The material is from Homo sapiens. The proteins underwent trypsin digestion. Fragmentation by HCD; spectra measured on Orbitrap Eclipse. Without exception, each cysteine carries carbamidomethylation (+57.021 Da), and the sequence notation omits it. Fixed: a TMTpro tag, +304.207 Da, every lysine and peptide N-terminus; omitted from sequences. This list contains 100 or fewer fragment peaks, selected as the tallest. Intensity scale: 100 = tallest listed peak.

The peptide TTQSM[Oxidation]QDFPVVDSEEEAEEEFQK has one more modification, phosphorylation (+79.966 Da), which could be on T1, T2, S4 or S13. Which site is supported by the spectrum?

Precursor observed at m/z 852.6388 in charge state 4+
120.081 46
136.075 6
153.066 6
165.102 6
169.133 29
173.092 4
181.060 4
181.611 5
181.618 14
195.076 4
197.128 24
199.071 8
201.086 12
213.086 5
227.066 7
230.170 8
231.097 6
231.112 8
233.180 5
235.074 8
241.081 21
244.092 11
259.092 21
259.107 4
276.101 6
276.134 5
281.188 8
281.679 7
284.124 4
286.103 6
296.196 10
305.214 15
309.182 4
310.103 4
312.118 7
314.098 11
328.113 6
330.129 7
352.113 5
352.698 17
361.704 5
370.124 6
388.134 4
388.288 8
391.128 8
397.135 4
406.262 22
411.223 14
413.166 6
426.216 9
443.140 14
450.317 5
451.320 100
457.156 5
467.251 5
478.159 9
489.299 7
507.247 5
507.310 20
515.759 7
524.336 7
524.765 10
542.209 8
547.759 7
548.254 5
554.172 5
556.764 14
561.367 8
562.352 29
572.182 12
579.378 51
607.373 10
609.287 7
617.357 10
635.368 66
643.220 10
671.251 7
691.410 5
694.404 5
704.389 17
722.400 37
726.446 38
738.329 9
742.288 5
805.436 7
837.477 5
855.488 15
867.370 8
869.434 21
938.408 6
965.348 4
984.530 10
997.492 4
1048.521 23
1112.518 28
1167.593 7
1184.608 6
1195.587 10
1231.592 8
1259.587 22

Assigned site S13: TTQSM[Oxidation]QDFPVVDS[Phospho]EEEAEEEFQK. A fit to b4 at 722.400, b7 at 1112.518 and b8 at 1259.587 is obtained with S13 and not with S4. ion(s): b3 at 635.368, b4 at 722.400 and b7 at 1112.518 | fits: S13 | does not fit: T2. On the basis of b3 at 635.368, b4 at 722.400 and b7 at 1112.518, the site that fits is S13, not T1.

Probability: 99%
Identified fragments: 120.08 = immonium F, 169.13 = internal PV-CO, 173.09 = internal EA-CO, 197.13 = internal PV, 201.09 = internal EA, 231.10 = internal EE-CO, 235.07 = internal SM[Oxidation], 241.08 = internal EE-H2O, 244.09 = internal QD, 259.09 = internal EE, 276.10 = internal M[Oxidation]Q, 276.13 = internal FQ, 281.68 = y2-NH3++, 296.20 = internal PVV, 305.21 = cleaved tag, 312.12 = internal EEA-H2O, 330.13 = internal EEA, 370.12 = internal EEE-H2O, 388.13 = internal EEE, 391.13 = internal M[Oxidation]QD, 406.26 = b1, 411.22 = internal PVVD, 451.32 = y1, 478.16 = internal SM[Oxidation]QD, 489.30 = b2-H2O, 507.31 = b2, 561.37 = y2-H2O, 562.35 = y2-NH3, 579.38 = y2, 607.37 = a3, 617.36 = b3-H2O, 635.37 = b3, 694.40 = a4, 704.39 = b4-H2O, 722.40 = b4, 726.45 = y3, 805.44 = b5-CH4SO, 837.48 = y4-H2O, 855.49 = y4, 869.43 = b5, 984.53 = y5, 997.49 = b6, 1048.52 = b7-CH4SO, 1112.52 = b7, 1167.59 = y7-NH3, 1184.61 = y7, 1195.59 = b8-CH4SO, 1231.59 = a8, 1259.59 = b8